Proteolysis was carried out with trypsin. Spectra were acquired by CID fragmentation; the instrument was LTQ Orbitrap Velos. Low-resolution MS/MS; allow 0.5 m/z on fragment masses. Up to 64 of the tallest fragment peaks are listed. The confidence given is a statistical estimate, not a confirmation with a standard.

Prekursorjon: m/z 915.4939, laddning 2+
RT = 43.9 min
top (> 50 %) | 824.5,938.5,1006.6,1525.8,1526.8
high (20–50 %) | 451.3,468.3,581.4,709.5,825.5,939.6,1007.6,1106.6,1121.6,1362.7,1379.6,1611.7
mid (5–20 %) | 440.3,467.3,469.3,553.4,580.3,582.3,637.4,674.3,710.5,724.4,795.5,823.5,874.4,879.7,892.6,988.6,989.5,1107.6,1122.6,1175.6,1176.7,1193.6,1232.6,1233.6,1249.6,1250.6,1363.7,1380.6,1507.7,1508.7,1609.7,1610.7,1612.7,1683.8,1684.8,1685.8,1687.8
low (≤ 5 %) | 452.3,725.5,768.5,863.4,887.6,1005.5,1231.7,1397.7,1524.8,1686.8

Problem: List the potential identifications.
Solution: (itraq8)-YLQDNPASGEK(itraq8)
Certainty: 0.99

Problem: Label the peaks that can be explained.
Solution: 440.3 (a1) | 451.3 (y1) | 452.3 (y1 iso1) | 468.3 (b1) | 469.3 (b1 iso1) | 553.4 (a2) | 580.3 (y2) | 581.4 (b2) | 582.3 (b2 iso1) | 637.4 (y3) | 709.5 (b3) | 710.5 (b3 iso1) | 724.4 (y4) | 725.5 (y4 iso1) | 795.5 (y5) | 824.5 (b4) | 825.5 (b4 iso1) | 892.6 (y6) | 938.5 (b5) | 939.6 (b5 iso1) | 988.6 (y7-H2O) | 1006.6 (y7) | 1007.6 (y7 iso1) | 1106.6 (b7) | 1107.6 (b7 iso1) | 1121.6 (y8) | 1122.6 (y8 iso1) | 1175.6 (b8-H2O) | 1193.6 (b8) | 1231.7 (y9-H2O) | 1232.6 (b9-H2O or y9-NH3) | 1249.6 (y9) | 1362.7 (y10) | 1363.7 (y10 iso1) | 1379.6 (b10) | 1380.6 (b10 iso1)

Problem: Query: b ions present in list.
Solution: b1, b2, b3, b4, b5, b7, b8 and b10.

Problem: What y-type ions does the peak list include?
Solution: y1, y2, y3, y4, y5, y6, y7, y8, y9 and y10.

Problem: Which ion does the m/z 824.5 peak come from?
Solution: Ion: b4. m/z: 824.5. Corresponds to the first 4 residues (YLQD), charge 1+.

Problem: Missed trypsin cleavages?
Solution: The peptide contains none.